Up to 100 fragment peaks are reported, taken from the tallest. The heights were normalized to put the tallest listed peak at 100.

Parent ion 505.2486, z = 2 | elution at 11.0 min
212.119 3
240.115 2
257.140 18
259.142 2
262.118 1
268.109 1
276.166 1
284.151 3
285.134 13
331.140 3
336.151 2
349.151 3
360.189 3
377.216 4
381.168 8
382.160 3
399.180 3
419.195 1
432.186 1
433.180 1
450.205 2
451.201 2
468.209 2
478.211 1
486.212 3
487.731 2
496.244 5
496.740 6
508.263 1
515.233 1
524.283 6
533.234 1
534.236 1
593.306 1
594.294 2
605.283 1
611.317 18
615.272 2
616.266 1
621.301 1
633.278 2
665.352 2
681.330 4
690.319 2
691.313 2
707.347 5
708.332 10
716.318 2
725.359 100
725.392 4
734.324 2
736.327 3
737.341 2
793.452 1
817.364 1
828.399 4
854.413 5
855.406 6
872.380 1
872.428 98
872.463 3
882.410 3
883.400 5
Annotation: 257.140 a2 | 259.142 y2-NH3 | 262.118 int FN | 276.166 y2 | 285.134 b2 | 331.140 int FNS-H2O | 349.151 int FNS | 360.189 y3-NH3 | 377.216 y3 | 381.168 b3-H2O | 399.180 b3 | 486.212 b4 | 496.244 precursor-H2O++ | 496.740 precursor-NH3++ | 524.283 y4 | 593.306 y5-H2O | 594.294 y5-NH3 | 605.283 a5 | 611.317 y5 | 615.272 b5-H2O | 633.278 b5 | 707.347 y6-H2O | 708.332 y6-NH3 | 716.318 b6-H2O | 725.359 y6 | 734.324 b6 | 817.364 b7-H2O | 854.413 y7-H2O | 855.406 y7-NH3 | 872.428 y7
Best hit: HFNSFTTR (99%)
PTMs: none; Calculated mass: 1008.4777 Da; Mass error: +4.9 ppm; Matched intensity: 83%; Bonds covered: 6 of 7; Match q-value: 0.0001; Measured neutral mass: 1008.483 Da

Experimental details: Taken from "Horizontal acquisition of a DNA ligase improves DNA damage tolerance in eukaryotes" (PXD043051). The sample was sourced from Adineta vaga. Sample details: material: whole animal soluble protein extract. enzyme=trypsin. Acquisition was done on timsTOF Pro.